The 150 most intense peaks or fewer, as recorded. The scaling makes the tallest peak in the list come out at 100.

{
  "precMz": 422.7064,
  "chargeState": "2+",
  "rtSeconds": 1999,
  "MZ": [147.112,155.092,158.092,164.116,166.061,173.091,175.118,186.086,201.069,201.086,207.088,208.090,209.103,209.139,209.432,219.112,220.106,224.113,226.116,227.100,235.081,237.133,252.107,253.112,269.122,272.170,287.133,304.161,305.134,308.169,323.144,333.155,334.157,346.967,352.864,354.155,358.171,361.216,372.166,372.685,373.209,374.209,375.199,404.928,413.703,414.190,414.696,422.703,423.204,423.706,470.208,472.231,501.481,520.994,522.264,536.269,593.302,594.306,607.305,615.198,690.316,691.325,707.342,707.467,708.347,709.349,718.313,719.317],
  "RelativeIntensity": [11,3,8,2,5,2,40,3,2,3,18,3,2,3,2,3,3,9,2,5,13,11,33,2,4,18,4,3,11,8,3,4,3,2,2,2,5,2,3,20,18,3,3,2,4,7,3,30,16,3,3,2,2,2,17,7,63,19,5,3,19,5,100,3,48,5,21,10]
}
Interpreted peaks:
m/z 158.092: y1-NH3+
m/z 173.091: internal-AE-CO
m/z 175.118: y1+
m/z 186.086: internal-NA
m/z 201.086: internal-AE
m/z 219.112: internal-AF
m/z 224.113: a2+
m/z 227.100: b4-NH3++
m/z 235.081: b2-NH3+
m/z 252.107: b2+
m/z 253.112: b2+ M+1
m/z 287.133: y2-NH3+
m/z 304.161: y2+
m/z 305.134: b3-H2O+
m/z 323.144: b3+
m/z 333.155: internal-NAF
m/z 358.171: y3-NH3+
m/z 375.199: y3+
m/z 413.703: prec-H2O++
m/z 414.190: prec-NH3++
m/z 422.703: prec++
m/z 423.204: prec++ M+1
m/z 423.706: prec++ M+2
m/z 470.208: b4+
m/z 522.264: y4+
m/z 593.302: y5+
m/z 594.306: y5+ M+1
m/z 690.316: y6-NH3+
m/z 691.325: y6-NH3+ M+1
m/z 707.342: y6+
m/z 708.347: y6+ M+1
m/z 709.349: y6+ M+2
Suggested sequence: HNAFAER
Confidence in the match: firm
PTMs: none
Calculated mass: 843.3987 Da
Precursor error: -0.6 ppm
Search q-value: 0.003

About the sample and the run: Sample conditions: organism: Methanomassiliicoccus luminyensis; strain: DSM 25720; material: cells; extract: whole cell extract; time: 10 days growth. The protein sample was treated with trypsin for digestion. The peptide ions were fragmented by HCD; the mass spectrometer was Q Exactive.